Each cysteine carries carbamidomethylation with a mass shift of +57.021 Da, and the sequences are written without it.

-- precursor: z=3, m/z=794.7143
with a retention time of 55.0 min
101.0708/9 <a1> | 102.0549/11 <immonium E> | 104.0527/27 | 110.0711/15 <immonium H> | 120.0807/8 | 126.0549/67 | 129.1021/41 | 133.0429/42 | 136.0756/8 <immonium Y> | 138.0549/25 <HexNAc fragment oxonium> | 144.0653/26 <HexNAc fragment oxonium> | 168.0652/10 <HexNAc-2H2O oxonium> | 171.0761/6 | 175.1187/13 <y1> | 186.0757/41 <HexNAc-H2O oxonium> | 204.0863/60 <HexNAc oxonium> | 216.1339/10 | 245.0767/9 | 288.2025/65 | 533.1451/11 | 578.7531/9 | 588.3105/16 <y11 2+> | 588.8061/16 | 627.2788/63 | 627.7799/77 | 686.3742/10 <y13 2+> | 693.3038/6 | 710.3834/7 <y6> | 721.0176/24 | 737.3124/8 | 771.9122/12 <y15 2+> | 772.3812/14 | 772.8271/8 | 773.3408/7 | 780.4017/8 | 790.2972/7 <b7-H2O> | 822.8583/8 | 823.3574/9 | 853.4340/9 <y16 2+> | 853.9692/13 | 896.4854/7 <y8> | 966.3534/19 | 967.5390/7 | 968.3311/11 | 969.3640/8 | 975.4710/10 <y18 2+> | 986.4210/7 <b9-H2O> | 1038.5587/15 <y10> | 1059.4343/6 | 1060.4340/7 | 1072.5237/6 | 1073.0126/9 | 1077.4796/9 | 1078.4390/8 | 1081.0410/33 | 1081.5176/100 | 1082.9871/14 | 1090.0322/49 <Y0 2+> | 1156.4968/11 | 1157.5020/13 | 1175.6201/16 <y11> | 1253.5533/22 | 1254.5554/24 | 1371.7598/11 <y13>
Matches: {"QTDEYGNPVHAASVTYVATR with O-linked sugar of composition HexNAc1 (+203.079 Da) (unlocalised)": "90%"}
Precursor neutral mass: 2381.121 Da

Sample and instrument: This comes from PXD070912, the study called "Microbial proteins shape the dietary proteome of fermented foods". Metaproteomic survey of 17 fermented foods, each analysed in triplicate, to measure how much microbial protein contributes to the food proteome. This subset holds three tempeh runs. Recorded for this sample: material: tempeh; extract: SDS lysate, S-Trap tryptic peptides. The sample was digested using trypsin. Fragmentation was carried out by HCD, with Orbitrap Exploris 480 as the instrument.